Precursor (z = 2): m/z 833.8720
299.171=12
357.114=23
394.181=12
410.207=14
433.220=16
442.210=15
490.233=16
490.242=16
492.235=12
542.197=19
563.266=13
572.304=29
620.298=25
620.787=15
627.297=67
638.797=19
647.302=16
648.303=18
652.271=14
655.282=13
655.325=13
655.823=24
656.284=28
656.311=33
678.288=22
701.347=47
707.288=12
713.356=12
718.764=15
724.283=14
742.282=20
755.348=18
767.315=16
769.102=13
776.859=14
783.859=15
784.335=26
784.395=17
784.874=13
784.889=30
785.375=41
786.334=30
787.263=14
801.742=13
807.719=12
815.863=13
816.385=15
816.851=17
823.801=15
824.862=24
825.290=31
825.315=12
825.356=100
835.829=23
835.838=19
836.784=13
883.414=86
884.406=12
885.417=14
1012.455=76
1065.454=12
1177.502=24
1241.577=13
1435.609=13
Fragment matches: 433.220 y4; 490.233 y5 +G; 627.297 y6 +H; 755.348 y7 +Q; 883.414 y8 +Q; 442.210 y8 2+; 1012.455 y9 +E; 563.266 y10 2+ +I; 620.298 y11 2+ +N; 655.823 y12 2+ +A; 357.114 b2 +Y[+79.9663]L; 542.197 b4 +AN; 655.282 b5 +I; 784.335 b6 +E; 1177.502 b9 +QQH; 1435.609 b12 +GNS; 647.302 y12-NH3 2+; 767.315 b6-NH3; 784.889 precursor-H3PO4 2+; 824.862 precursor-H2O 2+; 825.356 precursor-NH3 2+; 299.171 LAN internal; 394.181 QQH internal
Candidate peptides:
1. Y[+79.9663]LANIEQQHGNSGR	confident, 99%
Mods: phosphorylation on Y1
Formula: C66H104N23O26P
Calculated monoisotopic mass: 1665.7260 Da
Error: +2.0 ppm
Share of listed intensity explained: 48%
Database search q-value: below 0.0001
Protein: Nuclear pore complex protein Nup50 (NUP50, Q9UKX7)
Protein positions: 193-206
Taxon: Homo sapiens

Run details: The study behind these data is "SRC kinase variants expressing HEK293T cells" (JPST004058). The biological source of the sample is Homo sapiens. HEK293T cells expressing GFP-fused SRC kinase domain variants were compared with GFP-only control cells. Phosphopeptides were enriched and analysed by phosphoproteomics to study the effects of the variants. Recorded for this sample: strain: HEK293T; material: cell lysate; extract: TiO2 phosphopeptide enrichment. Digest: trypsin.